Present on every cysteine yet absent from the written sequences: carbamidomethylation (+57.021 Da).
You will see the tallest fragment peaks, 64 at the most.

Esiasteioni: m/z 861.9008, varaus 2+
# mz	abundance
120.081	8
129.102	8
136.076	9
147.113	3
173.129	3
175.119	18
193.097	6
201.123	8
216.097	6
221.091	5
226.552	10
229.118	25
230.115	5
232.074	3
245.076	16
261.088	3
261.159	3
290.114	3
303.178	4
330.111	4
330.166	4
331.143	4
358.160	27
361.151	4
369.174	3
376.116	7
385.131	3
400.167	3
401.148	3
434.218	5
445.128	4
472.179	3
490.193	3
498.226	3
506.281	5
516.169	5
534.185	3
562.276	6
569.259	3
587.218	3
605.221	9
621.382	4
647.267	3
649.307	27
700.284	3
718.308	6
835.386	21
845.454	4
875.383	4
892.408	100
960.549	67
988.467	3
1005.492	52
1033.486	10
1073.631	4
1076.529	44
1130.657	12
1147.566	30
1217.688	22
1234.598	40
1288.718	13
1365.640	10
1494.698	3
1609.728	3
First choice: IDEMSAALGWSQMQR
Assignment confidence: 0.99
Mods: none
Calculated monoisotopic mass: 1721.7865 Da
Share of listed intensity explained: 65%
From protein: PLP-dependent enzyme possibly involved in cell wall biogenesis (Ferpe_0240, H9UA46)
Position in protein: 241-255
Taxon: Fervidobacterium pennivorans
Order not shown by the fragments: I1-D2
Annotated peaks: 175.119 is y1, 201.123 is a2, 216.097 is internal-SQ, 229.118 is b2, 230.115 is internal-SAA, 245.076 is internal-DE, 261.088 is internal-EM, 290.114 is internal-MSA, 303.178 is y2, 330.166 is a3, 358.160 is b3, 361.151 is internal-MSAA, 376.116 is internal-DEM, 434.218 is y3, 562.276 is y4, 647.267 is b6, 649.307 is y5, 718.308 is b7, 835.386 is y6, 875.383 is y7-NH3, 892.408 is y7, 988.467 is y8-NH3, 1005.492 is y8, 1076.529 is y9, 1147.566 is y10, 1234.598 is y11, 1365.640 is y12

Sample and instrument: The biological material was derived from Fervidobacterium pennivorans DSM 9078. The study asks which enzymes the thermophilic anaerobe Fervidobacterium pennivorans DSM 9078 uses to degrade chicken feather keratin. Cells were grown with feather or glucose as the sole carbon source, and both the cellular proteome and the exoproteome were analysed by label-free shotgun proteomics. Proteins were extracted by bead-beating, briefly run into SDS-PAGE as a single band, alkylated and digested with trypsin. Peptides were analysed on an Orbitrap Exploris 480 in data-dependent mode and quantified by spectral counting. The sample: strain: DSM 9078; genome: CP003260. Protein cleavage by trypsin. Note that the instrument was Orbitrap Exploris 480.